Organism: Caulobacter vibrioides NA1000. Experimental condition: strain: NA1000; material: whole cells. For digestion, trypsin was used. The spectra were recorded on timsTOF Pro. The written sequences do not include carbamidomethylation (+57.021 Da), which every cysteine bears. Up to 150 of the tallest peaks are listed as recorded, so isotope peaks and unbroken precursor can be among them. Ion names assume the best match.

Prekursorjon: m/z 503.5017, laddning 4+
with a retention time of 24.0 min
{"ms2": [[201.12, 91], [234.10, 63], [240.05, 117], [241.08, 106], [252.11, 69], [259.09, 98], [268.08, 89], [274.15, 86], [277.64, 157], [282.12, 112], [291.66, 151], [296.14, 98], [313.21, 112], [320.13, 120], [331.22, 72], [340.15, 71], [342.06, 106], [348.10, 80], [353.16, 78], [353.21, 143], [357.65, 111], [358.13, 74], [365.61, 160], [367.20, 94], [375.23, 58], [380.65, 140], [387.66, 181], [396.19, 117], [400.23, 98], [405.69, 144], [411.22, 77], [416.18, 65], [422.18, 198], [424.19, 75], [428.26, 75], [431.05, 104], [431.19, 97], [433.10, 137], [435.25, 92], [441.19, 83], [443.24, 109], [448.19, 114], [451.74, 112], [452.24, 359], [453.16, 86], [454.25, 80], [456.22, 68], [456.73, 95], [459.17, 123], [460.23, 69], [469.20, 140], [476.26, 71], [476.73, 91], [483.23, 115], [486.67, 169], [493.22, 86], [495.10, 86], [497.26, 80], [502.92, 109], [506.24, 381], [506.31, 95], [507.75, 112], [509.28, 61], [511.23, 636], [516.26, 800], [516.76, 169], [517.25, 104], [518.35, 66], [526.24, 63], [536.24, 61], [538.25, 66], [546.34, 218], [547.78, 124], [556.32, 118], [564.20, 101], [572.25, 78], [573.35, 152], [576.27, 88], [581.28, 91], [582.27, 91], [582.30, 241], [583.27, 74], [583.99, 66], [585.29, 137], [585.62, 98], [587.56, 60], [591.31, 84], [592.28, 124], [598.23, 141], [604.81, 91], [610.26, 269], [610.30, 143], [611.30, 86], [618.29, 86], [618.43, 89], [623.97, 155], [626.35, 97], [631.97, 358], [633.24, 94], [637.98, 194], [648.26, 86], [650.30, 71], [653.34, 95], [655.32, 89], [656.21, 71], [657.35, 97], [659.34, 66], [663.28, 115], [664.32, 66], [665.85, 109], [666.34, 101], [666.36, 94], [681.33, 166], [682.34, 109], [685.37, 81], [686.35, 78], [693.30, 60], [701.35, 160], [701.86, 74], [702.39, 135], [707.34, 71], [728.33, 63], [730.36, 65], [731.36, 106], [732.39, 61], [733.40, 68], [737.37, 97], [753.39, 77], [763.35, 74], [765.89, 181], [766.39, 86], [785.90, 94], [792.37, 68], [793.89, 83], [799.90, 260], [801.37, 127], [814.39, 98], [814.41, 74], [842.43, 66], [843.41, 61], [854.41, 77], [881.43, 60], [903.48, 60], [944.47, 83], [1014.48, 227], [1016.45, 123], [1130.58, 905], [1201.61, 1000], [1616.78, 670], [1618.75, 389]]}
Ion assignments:
y2 +RR 331.22
y4 +LE 573.35
y5 +E 702.39
y7²⁺ +AE 451.74
y8²⁺ +E 516.26
y9 +V 1130.58
y10 +A 1201.61
y12²⁺ +AE 701.35
y15 +SGA 1616.78
y16³⁺ +H 585.29
y18³⁺ +TG 637.98
b2 +VT 201.12
b7 610.30
b8 +A 681.33
b9²⁺ +E 405.69
y2-H2O 313.21
y3-NH3 443.24
y4-NH3 556.32
y5-NH3 685.37
y6-NH3 814.39
y8-NH3 1014.48
y8-NH3²⁺ 507.75
y15-H2O²⁺ 799.90
b7-H2O 592.28
b9-H2O 792.37
a7 582.30
a8 653.34
internal HSGA 353.16
internal EAEE 459.17
y16³⁺ M+1 585.62
b7 M+1 611.30
b8 M+1 682.34
y12²⁺ M+1 701.86
Possible sequences: {"VTGHSGAAEAVEAEELERR": "99%"}
Precursor error: +0.5 ppm
Intensity explained: 35%
Cleavages seen: 13 of 18
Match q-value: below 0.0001
From protein: Ferrous iron transport protein A (CCNA_00748, A0A0H3C4I3)
Organism: Caulobacter vibrioides
Measured neutral mass: 2009.978 Da
Stretches of unproven order: S5-A7, A13-E14, L16-E17